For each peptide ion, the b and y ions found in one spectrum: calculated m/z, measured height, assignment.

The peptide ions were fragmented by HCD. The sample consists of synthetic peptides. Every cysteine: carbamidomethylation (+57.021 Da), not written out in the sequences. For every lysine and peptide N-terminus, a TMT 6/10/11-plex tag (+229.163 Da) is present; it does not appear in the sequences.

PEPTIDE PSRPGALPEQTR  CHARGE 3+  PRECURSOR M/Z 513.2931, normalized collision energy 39
<peaks>
(175.119 520) "y1",
(276.167 50) "y2",
(285.682 410) "b3²⁺",
(315.664 300) "y5²⁺",
(362.719 40) "b5²⁺",
(372.206 30) "y6²⁺",
(398.237 150) "b6²⁺",
(404.225 300) "y3",
(414.255 80) "b2",
(454.779 480) "b7²⁺",
(484.762 40) "y9²⁺",
(503.306 90) "b8²⁺",
(533.268 110) "y4",
(562.812 20) "y10²⁺",
(567.827 740) "b9²⁺",
(570.356 30) "b3",
(606.328 40) "y11²⁺",
(630.321 1000) "y5",
(631.856 330) "b10²⁺",
(682.380 300) "b11²⁺",
(743.405 150) "y6",
(814.442 60) "y7",
(871.463 60) "y8",
(908.552 30) "b7",
(968.516 360) "y9"
</peaks>

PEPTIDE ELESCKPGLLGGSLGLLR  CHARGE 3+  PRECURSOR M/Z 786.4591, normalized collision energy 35
<peaks>
(175.119 600) "y1",
(288.203 67) "y2",
(359.213 433) "b1",
(472.297 200) "b2",
(571.393 100) "y5",
(601.339 267) "b3",
(603.334 867) "b6²⁺",
(680.371 267) "b8²⁺",
(688.371 133) "b4",
(715.446 100) "y7",
(736.913 333) "b9²⁺",
(755.488 133) "y13²⁺",
(772.468 533) "y8",
(793.455 233) "b10²⁺",
(821.966 100) "b11²⁺",
(835.503 33) "y14²⁺",
(848.402 100) "b5",
(850.476 133) "b12²⁺",
(879.019 233) "y15²⁺",
(885.552 367) "y9",
(893.992 267) "b13²⁺",
(943.540 133) "y16²⁺",
(950.534 133) "b14²⁺",
(979.045 500) "b15²⁺",
(998.636 100) "y10",
(1000.082 267) "y17²⁺",
(1035.587 167) "b16²⁺",
(1055.657 167) "y11",
(1092.129 333) "b17²⁺",
(1152.710 1000) "y12"
</peaks>

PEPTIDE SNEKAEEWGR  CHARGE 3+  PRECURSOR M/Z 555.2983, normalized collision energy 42
<peaks>
(175.119 1000) "y1",
(232.140 160) "y2",
(317.202 200) "b1",
(418.220 930) "y3",
(431.245 170) "b2",
(459.276 350) "b4²⁺",
(494.795 310) "b5²⁺",
(547.262 440) "y4",
(552.804 220) "y7²⁺",
(559.316 840) "b6²⁺",
(560.288 310) "b3",
(617.325 100) "y8²⁺",
(623.838 820) "b7²⁺",
(674.346 150) "y9²⁺",
(676.305 140) "y5",
(716.877 70) "b8²⁺",
(745.388 530) "b9²⁺",
(747.342 290) "y6"
</peaks>

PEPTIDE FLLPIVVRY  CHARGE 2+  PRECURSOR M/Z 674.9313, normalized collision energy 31
<peaks>
(182.081 20) "y1",
(338.182 50) "y2",
(373.732 20) "y6²⁺",
(377.239 490) "b1",
(437.251 40) "y3",
(490.323 580) "b2",
(536.319 40) "y4",
(584.394 720) "b8²⁺",
(603.407 1000) "b3",
(649.403 20) "y5",
(700.460 30) "b4",
(746.456 790) "y6",
(813.544 490) "b5",
(859.540 320) "y7",
(912.612 320) "b6",
(972.624 440) "y8",
(1011.680 110) "b7"
</peaks>

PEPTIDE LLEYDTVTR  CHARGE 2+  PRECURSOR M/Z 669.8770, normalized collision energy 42
<peaks>
(175.119 860) "y1",
(276.167 160) "y2",
(343.254 660) "b1",
(375.235 90) "y3",
(456.338 390) "b2",
(476.283 1000) "y4",
(585.381 700) "b3",
(591.310 70) "y5",
(748.444 170) "b4",
(754.373 180) "y6",
(863.471 690) "b5",
(883.416 80) "y7",
(964.519 130) "b6",
(996.500 130) "y8",
(1063.587 10) "b7"
</peaks>

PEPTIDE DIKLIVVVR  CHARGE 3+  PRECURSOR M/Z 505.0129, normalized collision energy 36
<peaks>
(175.119 910) "y1",
(274.187 40) "y2",
(345.197 240) "b1",
(373.256 30) "y3",
(408.273 220) "b3²⁺",
(458.281 50) "b2",
(464.815 430) "b4²⁺",
(472.324 110) "y4",
(521.357 730) "b5²⁺",
(528.379 110) "y7²⁺",
(570.891 1000) "b6²⁺",
(584.921 480) "y8²⁺",
(620.426 740) "b7²⁺",
(669.960 240) "b8²⁺",
(698.492 80) "y6"
</peaks>

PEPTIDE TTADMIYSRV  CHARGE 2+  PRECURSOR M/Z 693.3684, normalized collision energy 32
<peaks>
(274.187 30) "y2",
(331.218 340) "b1",
(361.219 70) "y3",
(432.266 80) "b2",
(503.303 80) "b3",
(524.283 70) "y4",
(618.330 1000) "b4",
(634.829 450) "b9²⁺",
(637.367 30) "y5",
(749.370 370) "b5",
(768.407 820) "y6",
(862.454 460) "b6",
(883.434 50) "y7",
(954.471 90) "y8",
(1025.517 110) "b7",
(1055.519 180) "y9"
</peaks>

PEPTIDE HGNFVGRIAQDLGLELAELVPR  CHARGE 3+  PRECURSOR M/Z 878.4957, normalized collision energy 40
<peaks>
(175.119 460) "y1",
(269.650 70) "b3²⁺",
(272.172 920) "y2",
(343.185 280) "b4²⁺",
(367.229 380) "b1",
(371.240 160) "y3",
(392.719 100) "b5²⁺",
(424.251 90) "b2",
(484.324 630) "y4",
(499.280 210) "b7²⁺",
(538.294 300) "b3",
(591.341 80) "b9²⁺",
(613.367 170) "y5",
(655.370 150) "b10²⁺",
(684.404 250) "y6",
(685.362 310) "b4",
(712.883 940) "b11²⁺",
(769.425 180) "b12²⁺",
(784.430 270) "b5",
(797.488 390) "y7",
(797.936 590) "b13²⁺",
(841.452 230) "b6",
(854.478 300) "b14²⁺",
(919.000 980) "b15²⁺",
(926.531 300) "y8",
(975.542 420) "b16²⁺",
(1011.060 310) "b17²⁺",
(1039.615 120) "y9",
(1075.581 420) "b18²⁺",
(1096.636 470) "y10",
(1134.129 300) "y21²⁺",
(1209.720 1000) "y11",
(1230.184 150) "b21²⁺",
(1324.747 210) "y12",
(1424.760 90) "b11",
(1523.843 170) "y14",
(1636.927 80) "y15"
</peaks>

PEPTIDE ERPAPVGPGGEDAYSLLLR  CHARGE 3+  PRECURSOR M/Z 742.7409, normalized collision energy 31
<peaks>
(175.119 410) "y1",
(258.161 80) "b2²⁺",
(288.203 40) "y2",
(342.206 120) "b4²⁺",
(359.213 40) "b1",
(390.732 60) "b5²⁺",
(401.287 40) "y3",
(440.266 170) "b6²⁺",
(468.777 240) "b7²⁺",
(514.371 50) "y4",
(515.314 60) "b2",
(517.303 100) "b8²⁺",
(545.814 130) "b9²⁺",
(574.325 90) "b10²⁺",
(601.403 130) "y5",
(638.846 260) "b11²⁺",
(645.838 340) "y12²⁺",
(674.349 240) "y13²⁺",
(683.404 50) "b4",
(696.359 1000) "b12²⁺",
(731.878 280) "b13²⁺",
(764.466 190) "y6",
(772.409 80) "y15²⁺",
(813.410 150) "b14²⁺",
(835.504 550) "y7",
(856.926 340) "b15²⁺",
(879.525 190) "b6",
(913.468 360) "b16²⁺",
(934.505 90) "y18²⁺",
(936.546 250) "b7",
(950.531 270) "y8",
(970.010 320) "b17²⁺",
(1026.552 140) "b18²⁺",
(1079.573 100) "y9",
(1136.595 150) "y10",
(1193.616 230) "y11",
(1290.669 190) "y12",
(1347.690 240) "y13",
(1446.759 30) "y14",
(1462.749 20) "b13",
(1543.812 60) "y15"
</peaks>

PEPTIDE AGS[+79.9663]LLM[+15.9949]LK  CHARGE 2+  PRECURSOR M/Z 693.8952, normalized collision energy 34
<peaks>
(301.207 620) "b1",
(358.229 510) "b2",
(376.276 1000) "y1",
(489.360 610) "y2",
(525.227 50) "b3",
(636.395 920) "y3",
(638.311 30) "b4",
(749.479 120) "y4",
(751.395 180) "b5",
(862.563 140) "y5",
(898.431 40) "b6",
(1011.515 40) "b7",
(1029.562 20) "y6"
</peaks>

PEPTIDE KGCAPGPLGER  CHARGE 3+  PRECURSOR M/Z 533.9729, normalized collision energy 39
<peaks>
(175.119 750) "y1",
(286.164 40) "y5²⁺",
(294.218 60) "b1²⁺",
(322.728 50) "b2²⁺",
(361.183 60) "y3",
(363.201 90) "y7²⁺",
(402.744 460) "b3²⁺",
(438.262 520) "b4²⁺",
(486.789 40) "b5²⁺",
(515.299 1000) "b6²⁺",
(563.826 90) "b7²⁺",
(571.320 120) "y5",
(620.368 320) "b8²⁺",
(628.341 170) "y6",
(648.879 260) "b9²⁺",
(713.400 470) "b10²⁺",
(725.394 550) "y7",
(796.431 110) "y8",
(804.480 30) "b3",
(875.517 110) "b4",
(1013.483 90) "y10"
</peaks>

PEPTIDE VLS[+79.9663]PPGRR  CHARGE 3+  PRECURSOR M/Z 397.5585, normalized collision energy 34
<peaks>
(166.114 20) "y2²⁺",
(175.119 1000) "y1",
(194.624 30) "y3²⁺",
(243.151 450) "y4²⁺",
(291.677 930) "y5²⁺",
(329.239 530) "b1",
(331.220 30) "y2",
(388.242 130) "y3",
(442.323 130) "b2",
(485.294 650) "y4",
(582.347 50) "y5"
</peaks>

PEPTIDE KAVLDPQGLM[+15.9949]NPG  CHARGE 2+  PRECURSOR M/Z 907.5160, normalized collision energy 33
<peaks>
(173.092 500) "y2",
(287.135 202) "y3",
(434.170 64) "y4",
(541.852 21) "b6²⁺",
(587.428 192) "b1",
(604.276 21) "y6",
(605.882 149) "b7²⁺",
(634.392 404) "b8²⁺",
(658.465 170) "b2",
(690.934 287) "b9²⁺",
(757.534 192) "b3",
(764.452 85) "b10²⁺",
(821.474 32) "b11²⁺",
(829.387 74) "y8",
(870.618 138) "b4",
(985.645 1000) "b5",
(1210.756 74) "b7",
(1267.777 43) "b8",
(1380.861 43) "b9"
</peaks>

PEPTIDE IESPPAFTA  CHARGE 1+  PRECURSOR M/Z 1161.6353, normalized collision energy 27
<peaks>
(343.254 140) "b1",
(472.297 380) "b2",
(506.261 30) "y5",
(559.329 640) "b3",
(603.314 1000) "y6",
(656.382 70) "b4",
(690.346 100) "y7",
(753.434 10) "b5",
(819.388 30) "y8",
(824.472 220) "b6",
(971.540 310) "b7",
(1072.588 170) "b8"
</peaks>